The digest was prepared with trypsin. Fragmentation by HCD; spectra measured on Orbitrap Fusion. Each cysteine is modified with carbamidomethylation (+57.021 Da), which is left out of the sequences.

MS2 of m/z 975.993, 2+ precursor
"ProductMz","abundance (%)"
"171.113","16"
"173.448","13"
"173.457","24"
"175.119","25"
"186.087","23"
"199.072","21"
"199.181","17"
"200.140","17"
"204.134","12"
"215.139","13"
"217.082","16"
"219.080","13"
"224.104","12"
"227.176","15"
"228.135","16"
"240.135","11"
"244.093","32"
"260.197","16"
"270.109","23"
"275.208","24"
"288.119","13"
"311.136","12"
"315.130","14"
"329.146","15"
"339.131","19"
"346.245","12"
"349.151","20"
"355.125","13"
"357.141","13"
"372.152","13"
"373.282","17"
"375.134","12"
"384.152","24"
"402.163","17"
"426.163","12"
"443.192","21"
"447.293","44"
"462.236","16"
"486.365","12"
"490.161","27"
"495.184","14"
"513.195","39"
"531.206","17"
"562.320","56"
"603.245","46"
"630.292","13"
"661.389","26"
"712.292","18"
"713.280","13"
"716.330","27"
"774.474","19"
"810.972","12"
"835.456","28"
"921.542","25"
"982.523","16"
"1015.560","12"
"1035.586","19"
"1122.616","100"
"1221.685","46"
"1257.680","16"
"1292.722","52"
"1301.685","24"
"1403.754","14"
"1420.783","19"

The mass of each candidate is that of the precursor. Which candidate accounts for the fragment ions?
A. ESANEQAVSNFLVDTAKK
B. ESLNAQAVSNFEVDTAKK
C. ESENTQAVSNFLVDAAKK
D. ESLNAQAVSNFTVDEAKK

A
Matched b and y fragment ions: 16 for A, 6 for B, 3 for C and 3 for D.

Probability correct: 99%
Peak annotations:
- y2, 275.208
- y3, 346.245
- y4, 447.293
- y5, 562.320
- y6, 661.389
- y7, 774.474
- y8, 921.542
- y9, 1035.586
- y10, 1122.616
- y11, 1221.685
- y12, 1292.722
- y13, 1420.783
- b2, 217.082
- b3, 288.119
- b4, 402.163
- b5, 531.206
- y13-17, 1403.754
- b2-18, 199.072
- b3-18, 270.109
- b4-18, 384.152
- b5-18, 513.195
- b7-18, 712.292
- b7-17, 713.280
- int. AV, 171.113
- int. AN, 186.087
- int. AK, 200.140
- int. NE, 244.093
- int. EQA-18, 311.136
- int. ANE, 315.130
- int. EQA, 329.146
- int. SNF, 349.151
- int. NEQ, 372.152
- int. ANEQ, 443.192
- int. SNFL, 462.236